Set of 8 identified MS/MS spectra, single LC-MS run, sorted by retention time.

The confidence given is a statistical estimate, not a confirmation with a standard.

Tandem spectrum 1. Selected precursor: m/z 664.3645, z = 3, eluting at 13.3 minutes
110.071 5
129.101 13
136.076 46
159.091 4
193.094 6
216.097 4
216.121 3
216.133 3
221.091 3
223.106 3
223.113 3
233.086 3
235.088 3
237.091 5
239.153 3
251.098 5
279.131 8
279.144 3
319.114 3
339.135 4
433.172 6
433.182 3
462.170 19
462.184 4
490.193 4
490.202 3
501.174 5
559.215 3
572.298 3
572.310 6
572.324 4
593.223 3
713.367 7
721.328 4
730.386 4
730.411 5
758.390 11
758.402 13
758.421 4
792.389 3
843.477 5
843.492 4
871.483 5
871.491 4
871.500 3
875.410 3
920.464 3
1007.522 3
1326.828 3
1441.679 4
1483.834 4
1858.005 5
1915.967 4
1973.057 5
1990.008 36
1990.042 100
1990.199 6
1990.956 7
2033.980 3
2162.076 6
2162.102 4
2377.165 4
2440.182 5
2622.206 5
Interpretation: RGTLSGWILSKAKKDDTD
Estimated confidence: strong
Modified residues: none; Mass error: +11.7 ppm; Explained intensity: 12%; Bonds covered: 10 of 17; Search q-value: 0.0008; Taxon: Homo sapiens
Peak labels:
159.091: imm(W)
235.088: y2
572.310: b6
593.223: y5
721.328: y6
730.386: y13-NH3++
758.390: b7
792.389: y7
843.477: a8
871.483: b8
920.464: y8
1007.522: y9
1858.005: b17

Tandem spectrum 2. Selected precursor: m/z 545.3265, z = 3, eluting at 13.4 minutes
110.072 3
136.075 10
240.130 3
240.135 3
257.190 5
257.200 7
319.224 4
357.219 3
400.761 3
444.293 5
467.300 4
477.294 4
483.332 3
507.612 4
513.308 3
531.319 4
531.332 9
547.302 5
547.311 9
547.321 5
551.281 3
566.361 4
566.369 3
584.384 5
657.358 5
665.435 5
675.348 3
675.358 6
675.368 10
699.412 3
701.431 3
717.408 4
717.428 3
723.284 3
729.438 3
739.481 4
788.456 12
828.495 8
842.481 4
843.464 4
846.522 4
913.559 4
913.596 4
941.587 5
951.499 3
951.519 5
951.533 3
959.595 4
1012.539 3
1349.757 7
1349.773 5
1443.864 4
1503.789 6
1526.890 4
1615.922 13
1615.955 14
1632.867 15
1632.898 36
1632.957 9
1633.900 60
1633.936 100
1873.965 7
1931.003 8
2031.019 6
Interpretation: EKKVVVYLQKLDTA
Estimated confidence: strong
Modified residues: none; Mass error: +7.7 ppm; Explained intensity: 19%; Bonds covered: 6 of 13; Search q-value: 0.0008; Taxon: Homo sapiens
Peak labels:
136.075: imm(Y)
240.135: b2-H2O
467.300: b4-H2O
547.311: y5
566.369: b5-H2O
584.384: b5
657.358: y6-H2O
665.435: b6-H2O
675.368: y6
788.456: y7
828.495: b7-H2O
846.522: b7
941.587: b8-H2O
951.519: y8
959.595: b8
1443.864: b12
1526.890: b13-H2O

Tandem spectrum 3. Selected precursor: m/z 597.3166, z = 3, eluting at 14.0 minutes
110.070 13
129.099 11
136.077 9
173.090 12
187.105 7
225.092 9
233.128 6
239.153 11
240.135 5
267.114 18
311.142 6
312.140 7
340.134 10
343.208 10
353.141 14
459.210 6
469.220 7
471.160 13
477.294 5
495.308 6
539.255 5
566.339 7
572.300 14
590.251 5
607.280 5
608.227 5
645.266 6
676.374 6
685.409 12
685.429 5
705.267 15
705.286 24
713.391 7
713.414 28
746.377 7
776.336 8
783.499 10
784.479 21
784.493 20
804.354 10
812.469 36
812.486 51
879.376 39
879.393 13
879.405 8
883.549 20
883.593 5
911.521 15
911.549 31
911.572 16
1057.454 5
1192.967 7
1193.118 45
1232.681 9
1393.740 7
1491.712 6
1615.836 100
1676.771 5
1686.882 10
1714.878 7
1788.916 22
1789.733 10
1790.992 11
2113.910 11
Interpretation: AGPIRAFVVPHSHMDVG
Estimated confidence: very strong
Modified residues: none; Mass error: +10.4 ppm; Explained intensity: 49%; Bonds covered: 9 of 16; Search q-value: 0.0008; Taxon: Homo sapiens
Peak labels:
110.070: imm(H)
239.153: b5-H2O++
459.210: int. PHSH
471.160: int. SHMD
477.294: b5-H2O
495.308: b5
539.255: y10++
566.339: b6
590.251: int. PHSHM
645.266: y6
676.374: b13-H2O++
685.409: a7
705.286: int. PHSHMD
713.414: b7
784.479: a8
812.486: b8
879.376: y8
883.549: a9
911.549: b9
1232.681: b12
1615.836: b15
1686.882: a16
1714.878: b16

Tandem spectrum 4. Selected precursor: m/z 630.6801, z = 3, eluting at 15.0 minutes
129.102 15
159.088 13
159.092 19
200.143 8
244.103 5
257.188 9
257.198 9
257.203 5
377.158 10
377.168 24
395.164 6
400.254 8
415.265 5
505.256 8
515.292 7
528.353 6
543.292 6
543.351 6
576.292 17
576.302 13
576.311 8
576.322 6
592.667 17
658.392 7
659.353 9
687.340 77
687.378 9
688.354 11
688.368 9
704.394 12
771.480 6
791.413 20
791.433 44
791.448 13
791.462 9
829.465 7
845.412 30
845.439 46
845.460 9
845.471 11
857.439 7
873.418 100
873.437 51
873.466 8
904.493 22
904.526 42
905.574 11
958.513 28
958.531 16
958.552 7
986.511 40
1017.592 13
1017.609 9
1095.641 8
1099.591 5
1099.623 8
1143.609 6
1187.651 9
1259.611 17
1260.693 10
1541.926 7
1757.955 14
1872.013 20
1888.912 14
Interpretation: DRGTLSGWILSKAKKDD
Estimated confidence: very strong
Modified residues: none; Mass error: +9.4 ppm; Explained intensity: 55%; Bonds covered: 10 of 16; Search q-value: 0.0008; Taxon: Homo sapiens
Peak labels:
159.092: imm(W)
200.143: int. KA
257.198: int. KK
377.168: y3
400.254: int. LSKA
415.265: int. SKAK
505.256: y4
515.292: a5
543.292: b5
576.302: y5
659.353: a7
687.340: b7
687.378: y6-NH3
688.354: b7 isotope
704.394: y6
791.433: y7
845.439: a8
873.418: b8
904.526: y8
958.513: a9
986.511: b9
1017.592: y9
1099.591: b10
1260.693: y11
1757.955: y16-NH3

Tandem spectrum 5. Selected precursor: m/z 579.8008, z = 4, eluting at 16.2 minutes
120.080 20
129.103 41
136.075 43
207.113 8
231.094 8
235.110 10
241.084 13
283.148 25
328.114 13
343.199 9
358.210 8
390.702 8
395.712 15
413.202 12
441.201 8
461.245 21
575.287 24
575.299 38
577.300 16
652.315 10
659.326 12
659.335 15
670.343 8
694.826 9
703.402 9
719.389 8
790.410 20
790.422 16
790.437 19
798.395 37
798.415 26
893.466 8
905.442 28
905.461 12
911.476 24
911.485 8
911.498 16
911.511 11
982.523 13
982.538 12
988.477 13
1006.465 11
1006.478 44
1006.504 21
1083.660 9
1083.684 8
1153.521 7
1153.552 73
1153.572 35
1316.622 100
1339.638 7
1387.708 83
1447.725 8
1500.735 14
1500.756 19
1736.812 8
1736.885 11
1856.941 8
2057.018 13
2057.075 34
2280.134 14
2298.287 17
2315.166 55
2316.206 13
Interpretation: EESLKTQLAYFTDSKNTGRQ
Estimated confidence: very strong
Modified residues: none; Mass error: +15.0 ppm; Explained intensity: 50%; Bonds covered: 10 of 19; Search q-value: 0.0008; Taxon: Homo sapiens
Peak labels:
120.080: imm(F)
136.075: imm(Y)
207.113: int. AY-CO
231.094: a2
235.110: int. AY
241.084: b2-H2O
328.114: b3-H2O
343.199: y6-H2O++
358.210: int. KTQ
395.712: y7++
441.201: b4-H2O
461.245: y4
575.287: y5
577.300: y10++
670.343: b6-H2O
703.402: y6
790.422: y7
798.395: b7-H2O
905.442: y8
911.485: b8-H2O
982.523: b9-H2O
988.477: y9-H2O
1006.504: y9
1153.552: y10
1316.622: y11
1387.708: y12
1500.735: y13

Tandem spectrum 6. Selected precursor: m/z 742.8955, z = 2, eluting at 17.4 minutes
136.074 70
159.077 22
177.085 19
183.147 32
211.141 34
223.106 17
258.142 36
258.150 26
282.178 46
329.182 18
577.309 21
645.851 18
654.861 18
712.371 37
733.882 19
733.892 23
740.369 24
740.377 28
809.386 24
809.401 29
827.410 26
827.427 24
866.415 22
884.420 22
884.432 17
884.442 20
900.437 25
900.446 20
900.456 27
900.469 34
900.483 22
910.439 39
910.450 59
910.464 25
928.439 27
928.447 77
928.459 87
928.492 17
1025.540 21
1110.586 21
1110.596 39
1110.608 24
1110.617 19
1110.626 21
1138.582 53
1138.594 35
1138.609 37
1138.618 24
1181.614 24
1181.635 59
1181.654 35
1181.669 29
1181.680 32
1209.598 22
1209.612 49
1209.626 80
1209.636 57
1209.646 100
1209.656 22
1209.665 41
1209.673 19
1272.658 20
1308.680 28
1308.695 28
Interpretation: GRISYYSTPIAVGT
Estimated confidence: very strong
Modified residues: none; Mass error: +6.3 ppm; Explained intensity: 38%; Bonds covered: 7 of 13; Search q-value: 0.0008; Taxon: Homo sapiens
Peak labels:
136.074: imm(Y)
159.077: y2-H2O
177.085: y2
258.142: y3-H2O
282.178: int. PIA
329.182: y4-H2O
577.309: b5
645.851: b12-H2O++
654.861: b12++
712.371: a6
733.882: p-H2O++
740.369: b6
809.401: b7-H2O
827.410: b7
900.456: a8
910.439: b8-H2O
928.447: b8
1110.596: a10
1138.594: b10
1181.635: a11
1209.626: b11
1308.695: b12

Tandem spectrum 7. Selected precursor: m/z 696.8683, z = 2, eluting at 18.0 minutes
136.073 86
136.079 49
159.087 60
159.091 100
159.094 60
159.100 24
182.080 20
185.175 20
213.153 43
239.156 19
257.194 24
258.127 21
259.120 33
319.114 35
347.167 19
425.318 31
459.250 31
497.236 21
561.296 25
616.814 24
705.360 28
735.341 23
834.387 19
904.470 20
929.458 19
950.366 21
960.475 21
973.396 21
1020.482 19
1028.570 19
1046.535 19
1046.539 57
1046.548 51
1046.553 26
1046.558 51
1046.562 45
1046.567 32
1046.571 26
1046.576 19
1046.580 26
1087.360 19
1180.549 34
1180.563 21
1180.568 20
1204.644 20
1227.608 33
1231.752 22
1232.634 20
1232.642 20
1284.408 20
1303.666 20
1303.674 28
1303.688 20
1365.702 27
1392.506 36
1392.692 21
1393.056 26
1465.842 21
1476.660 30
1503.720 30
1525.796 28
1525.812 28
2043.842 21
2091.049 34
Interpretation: IVGYKDSPSVWAA
Estimated confidence: strong
Modified residues: none; Mass error: +9.7 ppm; Explained intensity: 22%; Bonds covered: 5 of 12; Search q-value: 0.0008; Taxon: Homo sapiens
Peak labels:
136.073: imm(Y)
159.091: imm(W)
213.153: b2
347.167: y3
616.814: b11++
929.458: b9-H2O
960.475: y9
1046.553: b10
1180.563: y11
1204.644: a11
1232.634: b11
1303.666: b12

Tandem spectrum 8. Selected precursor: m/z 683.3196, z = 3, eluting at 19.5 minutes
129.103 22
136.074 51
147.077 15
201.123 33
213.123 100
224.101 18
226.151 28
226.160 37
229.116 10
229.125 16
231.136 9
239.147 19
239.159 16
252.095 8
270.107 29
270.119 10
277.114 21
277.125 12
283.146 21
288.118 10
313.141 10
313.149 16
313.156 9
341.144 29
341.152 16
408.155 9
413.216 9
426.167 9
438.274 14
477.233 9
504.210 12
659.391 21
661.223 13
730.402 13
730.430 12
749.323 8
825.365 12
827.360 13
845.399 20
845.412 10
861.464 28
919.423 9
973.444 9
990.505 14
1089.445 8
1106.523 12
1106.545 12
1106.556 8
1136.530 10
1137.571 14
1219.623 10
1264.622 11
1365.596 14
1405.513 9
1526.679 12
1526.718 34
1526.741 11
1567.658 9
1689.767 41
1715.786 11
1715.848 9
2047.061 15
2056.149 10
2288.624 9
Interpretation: ESAAYFDYKDESGFPKPP
Estimated confidence: strong
Modified residues: none; Mass error: +7.7 ppm; Explained intensity: 34%; Bonds covered: 7 of 17; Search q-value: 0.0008; Taxon: Homo sapiens
Peak labels:
136.074: imm(Y)
213.123: y2
270.107: b3-H2O
288.118: b3
341.144: b4-H2O
426.167: int. YFD
438.274: y4
504.210: b5-H2O
845.399: y14++
973.444: y9
1264.622: y11
1526.718: y13
1689.767: y14

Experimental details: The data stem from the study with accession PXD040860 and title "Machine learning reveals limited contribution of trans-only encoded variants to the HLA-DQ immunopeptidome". The sample is from Homo sapiens. The sample: run type: fraction series; strain: IHW09061; material: HLA-homozygous B lymphoblastoid cells; medium: RPMI with 15% fetal bovine serum and sodium pyruvate; extract: HLA-DQ-bound peptides (SPVL3 antibody affinity eluate); fraction: RP-HPLC fraction 21. Undigested sample; no protease applied. The spectra were recorded on TripleTOF 5600.